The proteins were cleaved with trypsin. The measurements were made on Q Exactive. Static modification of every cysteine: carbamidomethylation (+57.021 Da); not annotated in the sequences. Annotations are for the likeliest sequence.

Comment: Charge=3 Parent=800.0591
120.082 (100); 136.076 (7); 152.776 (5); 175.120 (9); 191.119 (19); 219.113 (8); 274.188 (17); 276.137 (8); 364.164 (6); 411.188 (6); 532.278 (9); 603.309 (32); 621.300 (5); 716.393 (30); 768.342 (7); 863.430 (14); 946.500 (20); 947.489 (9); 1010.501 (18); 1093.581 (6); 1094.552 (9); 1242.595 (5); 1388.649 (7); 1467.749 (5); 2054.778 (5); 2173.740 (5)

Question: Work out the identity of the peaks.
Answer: 175.120 = y1, 274.188 = y2, 532.278 = y4, 603.309 = y5, 716.393 = y6, 863.430 = y7, 1010.501 = y8, 219.113 = b2, 276.137 = b3, 768.342 = b7, 621.300 = b11 2+, 1388.649 = b12, 946.500 = y8-CH4SO, 191.119 = a2, 364.164 = PEH internal, 120.082 = imm F

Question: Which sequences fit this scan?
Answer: FAGEPEHVINFFFM[Oxidation]LAEEVR
Probability correct: 99%

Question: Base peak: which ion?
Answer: m/z 120.082, ion imm F, the immonium ion of phenylalanine.